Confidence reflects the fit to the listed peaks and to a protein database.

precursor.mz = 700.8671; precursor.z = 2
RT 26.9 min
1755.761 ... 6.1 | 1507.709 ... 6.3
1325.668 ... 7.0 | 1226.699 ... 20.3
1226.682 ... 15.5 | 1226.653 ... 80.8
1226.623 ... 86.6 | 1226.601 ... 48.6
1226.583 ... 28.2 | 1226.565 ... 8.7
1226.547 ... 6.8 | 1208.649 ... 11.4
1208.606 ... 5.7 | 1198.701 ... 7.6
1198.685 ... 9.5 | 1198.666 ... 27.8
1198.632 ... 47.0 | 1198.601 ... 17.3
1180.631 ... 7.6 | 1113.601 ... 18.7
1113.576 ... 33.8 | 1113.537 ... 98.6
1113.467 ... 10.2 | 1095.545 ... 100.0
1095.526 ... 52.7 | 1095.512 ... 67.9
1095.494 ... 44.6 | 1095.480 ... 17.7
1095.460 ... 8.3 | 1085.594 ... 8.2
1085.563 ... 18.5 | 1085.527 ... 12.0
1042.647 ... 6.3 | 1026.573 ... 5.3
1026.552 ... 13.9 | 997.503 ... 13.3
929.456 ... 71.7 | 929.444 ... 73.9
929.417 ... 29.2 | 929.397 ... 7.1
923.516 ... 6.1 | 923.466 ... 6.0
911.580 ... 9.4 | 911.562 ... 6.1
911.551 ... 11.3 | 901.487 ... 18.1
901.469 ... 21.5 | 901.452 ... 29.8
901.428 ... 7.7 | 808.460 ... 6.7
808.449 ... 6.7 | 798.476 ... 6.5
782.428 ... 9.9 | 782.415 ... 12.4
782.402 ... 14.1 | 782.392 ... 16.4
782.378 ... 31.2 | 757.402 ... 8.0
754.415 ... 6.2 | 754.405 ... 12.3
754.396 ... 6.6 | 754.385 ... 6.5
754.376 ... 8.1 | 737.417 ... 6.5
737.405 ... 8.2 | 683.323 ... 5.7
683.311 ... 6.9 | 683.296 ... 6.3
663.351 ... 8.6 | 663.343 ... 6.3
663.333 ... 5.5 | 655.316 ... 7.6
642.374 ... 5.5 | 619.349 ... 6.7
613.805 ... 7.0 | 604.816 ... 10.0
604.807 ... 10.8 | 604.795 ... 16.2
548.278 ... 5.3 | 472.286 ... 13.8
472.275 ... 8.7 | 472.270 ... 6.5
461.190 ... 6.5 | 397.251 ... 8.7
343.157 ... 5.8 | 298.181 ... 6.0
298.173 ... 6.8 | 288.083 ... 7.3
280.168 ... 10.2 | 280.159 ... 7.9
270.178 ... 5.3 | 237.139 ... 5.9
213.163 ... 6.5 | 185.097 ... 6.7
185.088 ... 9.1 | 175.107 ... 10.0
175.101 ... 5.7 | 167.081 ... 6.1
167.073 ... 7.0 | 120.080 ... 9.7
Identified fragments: y2 175.107; y5 472.275; y6 619.349; b3 288.083; b7 683.311; b8 782.378; b9 929.444; b11 1113.537; b12 1226.623; b12++ 613.805; b13 1325.668; b13++ 663.343; y3-H2O 270.178; b11-H2O 1095.526; b11-H2O++ 548.278; b12-H2O 1208.606; b12-H2O++ 604.807; a7 655.316; a8 754.385; a9 901.452; a11 1085.527; a12 1198.632; internal PSI-H2O 280.168; internal PSI 298.173; imm F 120.080
Likeliest peptide: GDDAPRAVFPSIVG 99%
Mass error: +7.2 ppm; Matched intensity: 33%; Bond coverage: 7 of 13; Stretches of unproven order: G1-D3, A4-A7, P10-S11

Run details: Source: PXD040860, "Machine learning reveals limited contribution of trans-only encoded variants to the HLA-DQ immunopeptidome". Species: Homo sapiens. Sample details: run type: fraction series; strain: IHW09075; material: HLA-homozygous B lymphoblastoid cells; medium: RPMI with 15% fetal bovine serum and sodium pyruvate; extract: HLA-DQ-bound peptides (SPVL3 antibody affinity eluate); fraction: RP-HPLC fraction 22. The experiment did not involve protease digestion of the sample. Run on TripleTOF 5600.